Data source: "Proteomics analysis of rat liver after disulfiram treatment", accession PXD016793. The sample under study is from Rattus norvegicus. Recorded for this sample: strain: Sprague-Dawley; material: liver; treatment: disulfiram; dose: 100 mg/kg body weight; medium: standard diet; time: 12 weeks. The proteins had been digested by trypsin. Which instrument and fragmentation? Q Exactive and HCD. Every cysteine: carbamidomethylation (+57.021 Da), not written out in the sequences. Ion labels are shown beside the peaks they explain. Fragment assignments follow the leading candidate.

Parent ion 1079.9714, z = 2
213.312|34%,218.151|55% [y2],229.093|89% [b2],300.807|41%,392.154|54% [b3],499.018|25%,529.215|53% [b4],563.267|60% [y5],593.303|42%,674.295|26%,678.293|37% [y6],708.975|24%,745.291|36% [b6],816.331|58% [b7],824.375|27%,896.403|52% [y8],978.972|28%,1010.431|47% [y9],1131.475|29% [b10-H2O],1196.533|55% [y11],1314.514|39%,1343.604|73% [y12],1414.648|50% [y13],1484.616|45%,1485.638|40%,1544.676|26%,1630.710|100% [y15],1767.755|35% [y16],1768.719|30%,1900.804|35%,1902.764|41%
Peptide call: NNYHSEAFSVNFADSEEAK
Est. probability: 0.99
PTMs: none | Theoretical neutral mass: 2157.9239 Da | Bond coverage: 11 of 18 | Order not shown by the fragments: S5-E6, S9-V10, F12-A13, S15-E17, A18-K19